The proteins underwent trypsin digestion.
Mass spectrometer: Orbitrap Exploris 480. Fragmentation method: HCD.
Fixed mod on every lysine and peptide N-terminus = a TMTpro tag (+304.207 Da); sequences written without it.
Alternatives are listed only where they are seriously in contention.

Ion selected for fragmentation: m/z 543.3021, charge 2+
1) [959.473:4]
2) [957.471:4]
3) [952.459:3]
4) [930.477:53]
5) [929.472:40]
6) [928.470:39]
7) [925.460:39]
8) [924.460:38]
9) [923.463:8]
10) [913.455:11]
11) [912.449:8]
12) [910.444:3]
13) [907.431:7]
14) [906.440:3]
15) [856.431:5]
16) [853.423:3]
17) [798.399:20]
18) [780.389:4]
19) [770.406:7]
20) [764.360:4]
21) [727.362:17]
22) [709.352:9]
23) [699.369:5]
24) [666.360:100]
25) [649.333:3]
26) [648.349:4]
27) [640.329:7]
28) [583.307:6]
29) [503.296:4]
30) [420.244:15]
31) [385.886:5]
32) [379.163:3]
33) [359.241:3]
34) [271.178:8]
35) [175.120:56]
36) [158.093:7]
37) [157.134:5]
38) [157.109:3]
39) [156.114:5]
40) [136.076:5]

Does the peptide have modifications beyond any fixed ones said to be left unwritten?
No, there is none to report.

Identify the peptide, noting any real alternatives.
DYGSALR [0.99]

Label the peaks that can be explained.
immonium Y at 136.076, y1-H2O at 157.109, y1-NH3 at 158.093, y1 at 175.120, y2-NH3 at 271.178, y3 at 359.241, internal-YGSA at 379.163, b1 at 420.244, y5 at 503.296, b2 at 583.307, b3 at 640.329, y6-H2O at 648.349, y6-NH3 at 649.333, y6 at 666.360, a4 at 699.369, b4-H2O at 709.352, b4 at 727.362, a5 at 770.406, b5-H2O at 780.389, b5 at 798.399

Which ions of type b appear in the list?
b1, b2, b3, b4 and b5.

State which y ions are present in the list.
y1, y3, y5 and y6.

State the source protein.
Protein tweety homolog 1 (Ttyh1, Q9D3A9), residues 376 to 382.